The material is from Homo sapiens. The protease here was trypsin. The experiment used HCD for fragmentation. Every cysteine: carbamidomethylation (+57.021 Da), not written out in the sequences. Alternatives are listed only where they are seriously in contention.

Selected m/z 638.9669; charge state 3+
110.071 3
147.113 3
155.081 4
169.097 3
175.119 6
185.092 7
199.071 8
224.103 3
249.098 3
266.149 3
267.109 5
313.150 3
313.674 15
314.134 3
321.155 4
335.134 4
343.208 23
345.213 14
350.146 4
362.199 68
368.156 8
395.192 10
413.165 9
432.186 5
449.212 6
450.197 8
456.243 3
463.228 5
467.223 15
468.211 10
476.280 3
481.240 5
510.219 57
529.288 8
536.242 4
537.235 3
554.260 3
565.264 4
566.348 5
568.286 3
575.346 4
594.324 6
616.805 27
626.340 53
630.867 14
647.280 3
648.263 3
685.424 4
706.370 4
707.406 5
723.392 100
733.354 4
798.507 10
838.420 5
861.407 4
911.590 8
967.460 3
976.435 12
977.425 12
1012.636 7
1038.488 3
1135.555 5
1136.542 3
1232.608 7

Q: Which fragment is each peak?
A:
* 175.119 = y1
* 343.208 = y3
* 529.288 = y4
* 626.340 = y5
* 313.674 = y5++
* 723.392 = y6
* 362.199 = y6++
* 838.420 = y7
* 967.460 = y8
* 1135.555 = y10
* 1232.608 = y11
* 616.805 = y11++
* 314.134 = b3
* 468.211 = b5
* 706.370 = y6-NH3
* 199.071 = b2-H2O
* 450.197 = b5-H2O
* 537.235 = b6-H2O
* 155.081 = int. PG
* 169.097 = int. PA
* 185.092 = int. SP
* 266.149 = int. PPA
* 313.150 = int. PSQ
* 395.192 = int. PPAE
* 413.165 = int. PAED
* 467.223 = int. PGPSQ
* 510.219 = int. PPAED

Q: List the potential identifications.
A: [Acetyl]-SSPGPSQPPAEDPPWPAR (0.90)

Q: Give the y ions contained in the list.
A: y1, y3, y4, y5, y6, y7, y8, y10 and y11.

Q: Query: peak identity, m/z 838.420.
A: The peak at m/z 838.420 is y7: the last 7 residues (DPPWPAR), charge 1+.

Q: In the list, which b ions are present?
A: b3 and b5.

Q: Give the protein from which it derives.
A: Cytochrome P450 2U1 (CYP2U1, Q7Z449), residues 2 to 19.